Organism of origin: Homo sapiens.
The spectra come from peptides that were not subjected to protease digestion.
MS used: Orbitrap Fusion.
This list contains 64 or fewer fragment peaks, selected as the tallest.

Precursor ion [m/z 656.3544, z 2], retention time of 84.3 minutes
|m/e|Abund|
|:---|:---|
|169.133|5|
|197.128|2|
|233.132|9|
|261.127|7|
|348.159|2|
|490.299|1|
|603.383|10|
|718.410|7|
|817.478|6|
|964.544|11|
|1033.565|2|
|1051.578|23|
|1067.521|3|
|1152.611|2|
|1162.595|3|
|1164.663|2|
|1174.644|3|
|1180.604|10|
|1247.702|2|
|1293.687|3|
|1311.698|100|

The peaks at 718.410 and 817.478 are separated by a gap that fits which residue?
The two peaks differ by 99.068; this matches valine (V), residue mass 99.068.

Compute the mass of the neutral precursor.
The m/z less the proton mass (1.00728), all multiplied by 2, is 1310.694 Da.

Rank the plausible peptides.
M[Oxidation]LSFVDTRTLL 99%

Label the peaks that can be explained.
mz,ion
197.13,b2-CH4SO
233.13,a2
261.13,b2
348.16,b3
603.38,y5
718.41,y6
817.48,y7
964.54,y8
1033.57,y9-H2O
1051.58,y9
1067.52,b9
1152.61,a10
1162.60,b10-H2O
1164.66,y10
1180.60,b10
1311.70,p

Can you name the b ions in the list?
b2, b3, b9 and b10.

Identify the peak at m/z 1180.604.
The signal at m/z 1180.604 corresponds to b10, namely the first 10 residues (MLSFVDTRTL), charge 1+.